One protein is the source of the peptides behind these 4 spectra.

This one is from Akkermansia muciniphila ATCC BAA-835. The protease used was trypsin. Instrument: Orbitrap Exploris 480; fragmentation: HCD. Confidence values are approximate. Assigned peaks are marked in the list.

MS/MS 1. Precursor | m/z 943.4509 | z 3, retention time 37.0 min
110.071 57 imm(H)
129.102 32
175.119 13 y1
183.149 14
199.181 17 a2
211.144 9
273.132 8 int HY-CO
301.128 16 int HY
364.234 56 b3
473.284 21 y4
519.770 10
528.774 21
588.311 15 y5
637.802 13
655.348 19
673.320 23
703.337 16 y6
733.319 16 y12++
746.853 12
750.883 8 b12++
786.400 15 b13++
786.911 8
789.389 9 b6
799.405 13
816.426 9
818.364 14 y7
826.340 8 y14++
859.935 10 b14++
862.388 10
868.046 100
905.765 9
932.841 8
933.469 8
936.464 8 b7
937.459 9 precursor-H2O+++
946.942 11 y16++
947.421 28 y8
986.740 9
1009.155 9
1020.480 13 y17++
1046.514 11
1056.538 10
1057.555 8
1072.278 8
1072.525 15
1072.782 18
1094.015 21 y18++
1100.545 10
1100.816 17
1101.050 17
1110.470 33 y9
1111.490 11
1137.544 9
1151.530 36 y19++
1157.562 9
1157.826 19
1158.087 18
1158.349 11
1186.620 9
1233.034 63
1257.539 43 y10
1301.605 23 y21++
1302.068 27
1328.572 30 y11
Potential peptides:
#1 LIHYDFFKIGEHAFYEDDDLNAR: confident, 99%

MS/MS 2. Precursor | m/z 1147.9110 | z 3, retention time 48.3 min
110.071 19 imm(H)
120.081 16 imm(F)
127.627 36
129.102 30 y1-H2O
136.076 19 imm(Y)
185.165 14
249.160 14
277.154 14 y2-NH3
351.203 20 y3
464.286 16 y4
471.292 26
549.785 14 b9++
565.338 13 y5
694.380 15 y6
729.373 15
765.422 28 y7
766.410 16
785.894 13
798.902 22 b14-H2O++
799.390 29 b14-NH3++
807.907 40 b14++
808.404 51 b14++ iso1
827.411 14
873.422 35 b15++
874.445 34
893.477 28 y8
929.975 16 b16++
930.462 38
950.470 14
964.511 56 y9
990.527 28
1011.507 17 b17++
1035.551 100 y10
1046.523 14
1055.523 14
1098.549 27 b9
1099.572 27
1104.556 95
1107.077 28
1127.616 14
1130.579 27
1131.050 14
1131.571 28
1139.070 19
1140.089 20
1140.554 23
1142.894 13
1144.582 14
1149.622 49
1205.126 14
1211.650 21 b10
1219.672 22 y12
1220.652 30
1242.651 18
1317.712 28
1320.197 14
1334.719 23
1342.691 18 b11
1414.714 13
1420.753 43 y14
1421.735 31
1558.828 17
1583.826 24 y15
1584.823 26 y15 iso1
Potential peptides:
#1 KLFHQETDVLMNTGMLYSNAIAAQAETLGFK: confident, 99%

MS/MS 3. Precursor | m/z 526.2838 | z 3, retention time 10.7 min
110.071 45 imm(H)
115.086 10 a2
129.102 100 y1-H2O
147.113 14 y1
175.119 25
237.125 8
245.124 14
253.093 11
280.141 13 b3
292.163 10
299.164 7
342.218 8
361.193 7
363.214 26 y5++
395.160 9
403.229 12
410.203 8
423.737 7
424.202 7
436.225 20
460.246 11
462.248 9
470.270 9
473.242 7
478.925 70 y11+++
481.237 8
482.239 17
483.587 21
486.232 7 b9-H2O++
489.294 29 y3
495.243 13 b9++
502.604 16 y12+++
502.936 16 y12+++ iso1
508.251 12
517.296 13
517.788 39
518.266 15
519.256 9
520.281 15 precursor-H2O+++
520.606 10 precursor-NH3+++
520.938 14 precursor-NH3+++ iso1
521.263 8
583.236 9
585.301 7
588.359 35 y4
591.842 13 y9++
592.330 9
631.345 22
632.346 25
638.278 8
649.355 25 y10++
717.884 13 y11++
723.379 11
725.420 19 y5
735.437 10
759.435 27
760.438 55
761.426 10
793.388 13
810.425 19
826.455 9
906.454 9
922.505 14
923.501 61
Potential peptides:
#1 AAHDKDLTHVWRK: confident, 99%

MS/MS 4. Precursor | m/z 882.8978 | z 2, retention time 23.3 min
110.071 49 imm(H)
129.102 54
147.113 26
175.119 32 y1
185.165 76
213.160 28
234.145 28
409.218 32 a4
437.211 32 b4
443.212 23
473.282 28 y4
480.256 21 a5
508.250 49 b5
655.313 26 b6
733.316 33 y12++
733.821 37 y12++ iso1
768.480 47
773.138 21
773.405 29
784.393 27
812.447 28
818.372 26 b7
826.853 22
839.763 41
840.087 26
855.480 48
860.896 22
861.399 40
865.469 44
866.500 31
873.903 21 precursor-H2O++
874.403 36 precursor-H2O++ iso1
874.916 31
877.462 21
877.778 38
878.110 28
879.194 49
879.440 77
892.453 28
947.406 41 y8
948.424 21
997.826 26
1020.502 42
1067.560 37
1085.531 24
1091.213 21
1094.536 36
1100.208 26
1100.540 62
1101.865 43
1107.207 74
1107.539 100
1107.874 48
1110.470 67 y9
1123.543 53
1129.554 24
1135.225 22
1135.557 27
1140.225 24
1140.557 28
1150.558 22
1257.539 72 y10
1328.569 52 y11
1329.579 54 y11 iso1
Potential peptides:
#1 IGEHAFYEDDDLNAR: confident, 99%

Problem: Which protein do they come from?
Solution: Glycoside hydrolase family 57 (Amuc_1868, B2UN71).

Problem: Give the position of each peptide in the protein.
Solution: LIHYDFFKIGEHAFYEDDDLNAR (16-38), IGEHAFYEDDDLNAR (24-38), KLFHQETDVLMNTGMLYSNAIAAQAETLGFK (133-163), AAHDKDLTHVWRK (327-339).

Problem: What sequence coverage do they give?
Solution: Of the 395 residues in the protein, the peptides cover 67, or 17%.